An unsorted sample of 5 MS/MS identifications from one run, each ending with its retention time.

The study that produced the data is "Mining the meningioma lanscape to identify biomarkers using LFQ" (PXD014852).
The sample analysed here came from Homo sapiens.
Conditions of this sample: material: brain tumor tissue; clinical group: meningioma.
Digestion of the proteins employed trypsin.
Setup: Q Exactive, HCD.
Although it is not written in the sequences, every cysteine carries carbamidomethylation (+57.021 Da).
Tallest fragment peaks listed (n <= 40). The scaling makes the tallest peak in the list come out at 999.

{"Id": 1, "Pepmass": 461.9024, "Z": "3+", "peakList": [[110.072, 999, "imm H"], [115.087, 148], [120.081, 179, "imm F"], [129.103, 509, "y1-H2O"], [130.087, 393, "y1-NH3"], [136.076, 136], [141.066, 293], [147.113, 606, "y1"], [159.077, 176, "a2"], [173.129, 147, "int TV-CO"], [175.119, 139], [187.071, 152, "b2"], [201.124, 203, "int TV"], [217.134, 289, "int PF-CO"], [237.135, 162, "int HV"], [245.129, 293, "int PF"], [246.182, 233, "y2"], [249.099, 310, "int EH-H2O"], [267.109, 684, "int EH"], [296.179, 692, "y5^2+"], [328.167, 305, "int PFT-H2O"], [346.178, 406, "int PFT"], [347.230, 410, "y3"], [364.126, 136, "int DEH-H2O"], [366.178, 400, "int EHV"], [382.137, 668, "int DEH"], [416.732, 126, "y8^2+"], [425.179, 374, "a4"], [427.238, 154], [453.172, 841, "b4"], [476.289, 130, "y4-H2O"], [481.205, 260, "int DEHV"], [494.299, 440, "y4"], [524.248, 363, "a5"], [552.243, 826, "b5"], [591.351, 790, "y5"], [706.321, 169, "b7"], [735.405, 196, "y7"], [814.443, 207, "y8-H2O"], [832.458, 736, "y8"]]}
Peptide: ADEHVPGSPFTVK (0.99)
Recorded at 37.9 min

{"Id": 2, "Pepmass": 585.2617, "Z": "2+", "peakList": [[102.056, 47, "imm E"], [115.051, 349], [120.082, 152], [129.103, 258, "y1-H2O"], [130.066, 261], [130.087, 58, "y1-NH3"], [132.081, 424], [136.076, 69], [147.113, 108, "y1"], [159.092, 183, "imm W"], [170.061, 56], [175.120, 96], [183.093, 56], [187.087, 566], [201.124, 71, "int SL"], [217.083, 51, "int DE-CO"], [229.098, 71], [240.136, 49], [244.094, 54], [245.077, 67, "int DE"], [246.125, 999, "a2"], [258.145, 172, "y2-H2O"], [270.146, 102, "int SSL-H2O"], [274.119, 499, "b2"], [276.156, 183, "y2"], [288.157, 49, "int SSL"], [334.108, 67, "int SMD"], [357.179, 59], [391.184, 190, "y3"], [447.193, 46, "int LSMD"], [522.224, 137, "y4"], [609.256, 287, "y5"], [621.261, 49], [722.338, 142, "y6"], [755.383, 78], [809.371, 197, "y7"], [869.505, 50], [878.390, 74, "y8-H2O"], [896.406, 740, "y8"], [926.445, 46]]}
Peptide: SWSSLSMDEK (0.99)
Recorded at 47.1 min

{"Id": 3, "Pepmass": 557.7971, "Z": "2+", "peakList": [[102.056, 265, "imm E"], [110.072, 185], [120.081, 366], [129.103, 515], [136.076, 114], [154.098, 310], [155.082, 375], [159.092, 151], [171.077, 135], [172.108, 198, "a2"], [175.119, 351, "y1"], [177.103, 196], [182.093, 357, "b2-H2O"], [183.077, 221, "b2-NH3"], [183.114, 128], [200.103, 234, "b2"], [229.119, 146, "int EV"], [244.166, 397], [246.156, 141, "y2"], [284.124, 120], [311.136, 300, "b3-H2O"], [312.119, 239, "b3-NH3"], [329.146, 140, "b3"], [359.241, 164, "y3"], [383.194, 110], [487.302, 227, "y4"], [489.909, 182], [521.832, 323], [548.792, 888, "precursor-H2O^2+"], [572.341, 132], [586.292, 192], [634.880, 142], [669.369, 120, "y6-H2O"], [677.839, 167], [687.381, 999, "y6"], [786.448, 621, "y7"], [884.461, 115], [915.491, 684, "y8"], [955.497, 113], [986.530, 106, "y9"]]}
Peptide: QAEVEAQLAR (0.99)
Recorded at 23.4 min

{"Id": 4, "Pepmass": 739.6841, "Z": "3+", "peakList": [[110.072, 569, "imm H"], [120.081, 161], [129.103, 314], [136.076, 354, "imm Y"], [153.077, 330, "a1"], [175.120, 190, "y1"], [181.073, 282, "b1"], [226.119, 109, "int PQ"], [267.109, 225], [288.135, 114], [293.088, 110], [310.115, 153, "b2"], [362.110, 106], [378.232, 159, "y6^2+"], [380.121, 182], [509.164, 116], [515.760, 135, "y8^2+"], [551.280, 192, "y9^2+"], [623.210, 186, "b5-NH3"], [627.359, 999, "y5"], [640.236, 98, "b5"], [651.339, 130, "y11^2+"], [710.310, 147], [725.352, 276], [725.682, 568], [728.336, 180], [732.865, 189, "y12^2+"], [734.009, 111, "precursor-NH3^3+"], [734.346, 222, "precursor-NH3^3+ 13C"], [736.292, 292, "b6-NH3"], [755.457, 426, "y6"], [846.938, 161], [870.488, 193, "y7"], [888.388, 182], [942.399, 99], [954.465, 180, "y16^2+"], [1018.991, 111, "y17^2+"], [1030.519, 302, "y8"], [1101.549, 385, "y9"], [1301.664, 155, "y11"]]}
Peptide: (carb)-HESENLYSIACDKPQQVR (0.90)
Recorded at 51.1 min

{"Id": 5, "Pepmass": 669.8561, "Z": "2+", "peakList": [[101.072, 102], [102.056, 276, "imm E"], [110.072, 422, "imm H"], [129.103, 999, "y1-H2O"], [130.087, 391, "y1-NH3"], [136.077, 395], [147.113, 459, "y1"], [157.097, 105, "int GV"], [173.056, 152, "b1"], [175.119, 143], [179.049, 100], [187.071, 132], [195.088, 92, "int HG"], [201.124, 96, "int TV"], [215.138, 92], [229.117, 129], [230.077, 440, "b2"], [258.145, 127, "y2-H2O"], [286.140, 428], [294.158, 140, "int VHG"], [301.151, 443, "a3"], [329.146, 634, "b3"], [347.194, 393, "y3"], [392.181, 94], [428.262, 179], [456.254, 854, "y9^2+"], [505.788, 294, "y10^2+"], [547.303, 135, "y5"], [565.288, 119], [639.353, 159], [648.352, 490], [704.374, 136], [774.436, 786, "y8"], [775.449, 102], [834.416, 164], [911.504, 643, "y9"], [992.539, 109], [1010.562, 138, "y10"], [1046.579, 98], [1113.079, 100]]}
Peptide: (carb)-EGVVHGVATVAEK (0.90)
Recorded at 45.9 min